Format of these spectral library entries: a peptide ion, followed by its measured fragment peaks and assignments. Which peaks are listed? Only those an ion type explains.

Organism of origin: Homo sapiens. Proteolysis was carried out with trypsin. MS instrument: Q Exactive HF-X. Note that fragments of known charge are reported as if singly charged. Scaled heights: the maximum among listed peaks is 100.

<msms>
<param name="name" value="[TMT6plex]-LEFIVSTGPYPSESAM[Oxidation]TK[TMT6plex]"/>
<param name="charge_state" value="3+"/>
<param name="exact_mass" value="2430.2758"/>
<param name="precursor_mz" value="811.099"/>
<mass>120.081 136.076 155.082 157.097 167.082 185.092 230.170 233.128 261.124 296.124 314.134 343.253 376.276 401.166 459.314 472.298 477.324 560.362 591.372 619.366 624.360 631.399 695.396 704.455 732.451 782.429 831.519 847.475 900.541 911.471 918.551 934.506 998.506 1001.589 1019.601 1031.557 1058.610 1076.620 1077.546 1095.556 1308.742 1336.735</mass>
<i>5 8 13 9 10 13 32 31 6 14 9 8 30 5 5 26 31 24 8 67 20 16 10 12 100 17 68 10 14 5 22 14 8 16 8 51 22 26 8 43 8 7</i>
<label>"Imm-F" "Imm-Y" "GP internal" "PS-CO internal" "PS-H2O internal" "PS internal" "cleaved tag" "PY-CO internal" "PY internal" "PSE-H2O internal" "PSE internal" "b1" "y1" "PSES internal" "y2-H2O" "b2" "y2" "y3-CH4SO" "a3" "b3" "y3" "y4-CH4SO" "y4" "a4" "b4" "y5" "b5" "y6-CH4SO" "b6-H2O" "y6" "b6" "y7-CH4SO" "y7" "b7-H2O" "b7" "y8-CH4SO" "b8-H2O" "b8" "y8-H2O" "y8" "a10" "b10"</label>
</msms>
Estimated confidence: 99%

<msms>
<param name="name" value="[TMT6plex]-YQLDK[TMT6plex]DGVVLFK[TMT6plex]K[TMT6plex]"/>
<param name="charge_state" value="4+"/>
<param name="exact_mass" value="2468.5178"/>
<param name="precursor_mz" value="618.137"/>
<mass>120.081 136.076 230.170 365.239 376.276 393.234 521.293 634.376 733.535 749.404 880.604 993.687 1092.758 1221.691 1235.268 1248.846 1278.709 1349.786 1363.873 1377.779 1476.850 1589.933 1721.132 1949.241 2077.301</mass>
<i>5 5 83 7 34 11 11 5 7 23 13 15 8 28 100 29 10 13 6 15 12 8 29 6 9</i>
<label>"Imm-F" "Imm-Y" "cleaved tag" "a1" "y1" "b1" "b2" "b3" "y2" "b4" "y3" "y4" "y5" "b6" "precursor 2+" "y7" "b7" "a8" "y8" "b8" "b9" "b10" "y9" "y11" "y12"</label>
</msms>
Estimated confidence: 99%